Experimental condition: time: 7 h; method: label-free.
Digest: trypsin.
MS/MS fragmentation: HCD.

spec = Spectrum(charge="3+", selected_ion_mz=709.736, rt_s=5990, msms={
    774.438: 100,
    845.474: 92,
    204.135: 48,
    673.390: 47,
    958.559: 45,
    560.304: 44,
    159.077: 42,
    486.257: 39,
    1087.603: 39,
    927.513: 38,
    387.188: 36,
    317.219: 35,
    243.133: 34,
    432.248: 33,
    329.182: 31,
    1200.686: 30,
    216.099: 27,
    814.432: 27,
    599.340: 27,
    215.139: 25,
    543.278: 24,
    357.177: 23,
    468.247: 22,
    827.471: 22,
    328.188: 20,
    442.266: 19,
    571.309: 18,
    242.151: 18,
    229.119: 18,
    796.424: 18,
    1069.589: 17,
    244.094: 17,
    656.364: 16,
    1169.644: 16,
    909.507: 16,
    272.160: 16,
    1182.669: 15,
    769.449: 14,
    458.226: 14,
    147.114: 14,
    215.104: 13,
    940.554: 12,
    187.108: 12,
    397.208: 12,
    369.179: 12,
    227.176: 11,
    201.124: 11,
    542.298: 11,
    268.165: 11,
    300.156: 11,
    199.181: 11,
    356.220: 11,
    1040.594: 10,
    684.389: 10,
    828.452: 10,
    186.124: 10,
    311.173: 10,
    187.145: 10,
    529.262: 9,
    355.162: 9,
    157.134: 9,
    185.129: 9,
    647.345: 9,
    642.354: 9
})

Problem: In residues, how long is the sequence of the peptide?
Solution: Residue count: 20.

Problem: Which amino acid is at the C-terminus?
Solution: Lysine, K.

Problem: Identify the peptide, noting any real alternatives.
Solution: SALDVLSQILELATLQDIGK (0.99)

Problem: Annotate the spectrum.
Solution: 774.438: y7 | 845.474: y8 | 204.135: y2 | 673.390: y6 | 958.559: y9 | 560.304: y5 | 159.077: b2 | 486.257: b5 | 1087.603: y10 | 927.513: b9 | 387.188: b4 | 317.219: y3 | 243.133: internal LE | 432.248: y4 | 329.182: internal LSQ | 1200.686: y11 | 216.099: internal SQ | 814.432: b8 | 599.340: b6 | 215.139: internal TL | 543.278: y5-17 | 357.177: internal LQD | 468.247: b5-18 | 827.471: y8-18 | 328.188: internal LDV | 442.266: internal LSQI | 242.151: internal QI | 229.119: internal LD | 796.424: b8-18 | 1069.589: y10-18 | 244.094: internal QD | 656.364: y6-17 | 1169.644: b11 | 909.507: b9-18 | 272.160: b3 | 1182.669: y11-18 | 458.226: internal TLQD | 147.114: y1 | 215.104: internal DV | 940.554: y9-18 | 187.108: y2-17 | 369.179: b4-18 | 227.176: internal IL | 201.124: internal LS | 542.298: y5-18 | 300.156: internal ALD | 199.181: internal IL-28 | 356.220: internal ILE | 1040.594: b10 | 828.452: y8-17 | 186.124: y2-18 | 311.173: internal LSQ-18 | 187.145: internal TL-28 | 157.134: internal AL-28 | 185.129: internal AL

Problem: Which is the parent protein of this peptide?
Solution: Huntingtin (HTT, P42858), residues 1269 to 1288.

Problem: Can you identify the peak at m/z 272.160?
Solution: The signal at m/z 272.160 is annotated b3: the first 3 residues (SAL), charge 1+.